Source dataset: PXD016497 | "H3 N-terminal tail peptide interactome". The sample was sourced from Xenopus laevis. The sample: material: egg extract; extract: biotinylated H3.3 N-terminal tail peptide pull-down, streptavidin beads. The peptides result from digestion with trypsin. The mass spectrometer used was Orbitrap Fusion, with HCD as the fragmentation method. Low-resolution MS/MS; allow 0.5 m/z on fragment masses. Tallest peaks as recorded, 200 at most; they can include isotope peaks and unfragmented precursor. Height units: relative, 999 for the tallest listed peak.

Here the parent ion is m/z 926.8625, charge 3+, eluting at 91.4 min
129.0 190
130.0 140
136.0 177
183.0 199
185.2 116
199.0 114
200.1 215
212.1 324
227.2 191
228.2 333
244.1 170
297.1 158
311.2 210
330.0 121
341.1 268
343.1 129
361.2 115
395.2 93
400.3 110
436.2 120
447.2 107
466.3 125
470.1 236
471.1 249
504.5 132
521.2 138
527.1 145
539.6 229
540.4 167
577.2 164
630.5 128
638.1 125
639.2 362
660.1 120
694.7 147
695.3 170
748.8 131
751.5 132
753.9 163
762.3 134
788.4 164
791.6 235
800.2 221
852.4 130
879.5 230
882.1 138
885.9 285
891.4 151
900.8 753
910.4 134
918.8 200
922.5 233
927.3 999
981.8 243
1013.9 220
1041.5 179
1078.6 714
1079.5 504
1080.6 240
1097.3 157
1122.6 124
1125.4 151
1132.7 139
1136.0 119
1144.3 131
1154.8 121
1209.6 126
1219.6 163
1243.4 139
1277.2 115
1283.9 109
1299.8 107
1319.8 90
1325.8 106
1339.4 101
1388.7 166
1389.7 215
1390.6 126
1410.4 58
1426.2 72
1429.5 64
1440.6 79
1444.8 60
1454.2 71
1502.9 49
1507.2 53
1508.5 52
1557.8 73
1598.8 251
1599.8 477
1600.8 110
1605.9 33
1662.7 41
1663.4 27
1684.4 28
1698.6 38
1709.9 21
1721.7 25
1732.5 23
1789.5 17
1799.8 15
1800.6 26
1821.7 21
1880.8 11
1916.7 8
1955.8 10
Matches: {"NLLEVQGPETVPLPNVPAASLPAKPVK": "almost certain"}
Calculated monoisotopic mass: 2777.5691 Da
Precursor mass error: -1.2 ppm
Intensity explained: 31%
Bonds covered: 12 of 26
Order not fixed by the main ion series: N1-L3, V5-Q6, G7-V11, P14-V16, P17-A18, A19-S20, P22-A23, P25-K27
Explained peaks: 1078.6 y11, 1079.5 y11+i, 639.2 y6, 228.2 b2 or y2-H2O, 341.1 b3, 1598.8 y16, 471.1 y4, 470.1 b4, 539.6 y11^2, 800.2 y16^2, 1013.9 b20^2, 200.1 a2, 129.0 y1-H2O, 1041.5 y21^2, 1388.7 y14, 1219.6 y24^2, 694.7 y14^2 or y21^3, 910.4 y9, 751.5 y15^2, 343.1 y3, 1209.6 b24-H2O^2, 1154.8 b23^2